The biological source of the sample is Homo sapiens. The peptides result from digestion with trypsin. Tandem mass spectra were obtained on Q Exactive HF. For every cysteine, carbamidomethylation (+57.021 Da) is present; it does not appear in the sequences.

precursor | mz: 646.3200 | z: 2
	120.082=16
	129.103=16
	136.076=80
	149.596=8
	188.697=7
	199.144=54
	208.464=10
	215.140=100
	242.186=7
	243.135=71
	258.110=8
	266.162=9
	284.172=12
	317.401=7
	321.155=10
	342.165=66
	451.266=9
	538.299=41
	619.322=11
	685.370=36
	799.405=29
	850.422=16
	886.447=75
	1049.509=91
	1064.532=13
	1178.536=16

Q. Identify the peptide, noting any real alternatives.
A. LEYSNFSIRY (prob. 99%)

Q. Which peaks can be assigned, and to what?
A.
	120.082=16 [Imm-F]
	129.103=16 [?]
	136.076=80 [Imm-Y]
	149.596=8 [?]
	188.697=7 [?]
	199.144=54 [?]
	208.464=10 [?]
	215.140=100 [a2+]
	242.186=7 [?]
	243.135=71 [b2+]
	258.110=8 [?]
	266.162=9 [?]
	284.172=12 [?]
	317.401=7 [?]
	321.155=10 [y2-NH3+]
	342.165=66 [?]
	451.266=9 [y3+]
	538.299=41 [y4+]
	619.322=11 [?]
	685.370=36 [y5+]
	799.405=29 [y6+]
	850.422=16 [?]
	886.447=75 [y7+]
	1049.509=91 [y8+]
	1064.532=13 [?]
	1178.536=16 [y9+]

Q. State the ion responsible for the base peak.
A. mz=215.140; ion=a2+; description=the first 2 residues (LE), charge 1+, minus CO

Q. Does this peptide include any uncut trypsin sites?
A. After R9; 1 in total.

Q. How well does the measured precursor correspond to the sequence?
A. +0.8 ppm, based on a calculated m/z of 646.3195.